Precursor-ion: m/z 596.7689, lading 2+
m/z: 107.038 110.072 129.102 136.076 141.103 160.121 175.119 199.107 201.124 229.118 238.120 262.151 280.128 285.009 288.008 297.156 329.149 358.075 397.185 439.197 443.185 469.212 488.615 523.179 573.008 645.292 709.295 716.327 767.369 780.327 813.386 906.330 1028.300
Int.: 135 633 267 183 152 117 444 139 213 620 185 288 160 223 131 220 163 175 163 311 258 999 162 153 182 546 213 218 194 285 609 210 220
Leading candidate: IDSPASM[Oxidation]ENGR [99%]
Chemical formula: C46H77N15O20S
Theoretical neutral mass: 1191.5190 Da
Precursor mass error: +3.6 ppm
Protein match: DUF1565 domain-containing protein (HMPREF9195_00873, A0AA87NR68)
Precursor neutral mass: 1191.523 Da
Residues whose order the peaks leave open: I1-D2, S6-G10
Assignments: b2 (229.118) | y8-CH4SO (813.386) | y6-CH4SO (645.292) | y1 (175.119) | y8++ (439.197) | y7 (780.327) | y6 (709.295) | a2 (201.124)

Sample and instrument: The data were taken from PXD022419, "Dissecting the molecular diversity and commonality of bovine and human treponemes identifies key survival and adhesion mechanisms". The sample: organism: Treponema sp. T19; material: cell pellet. Digest: trypsin. Spectra from Q Exactive.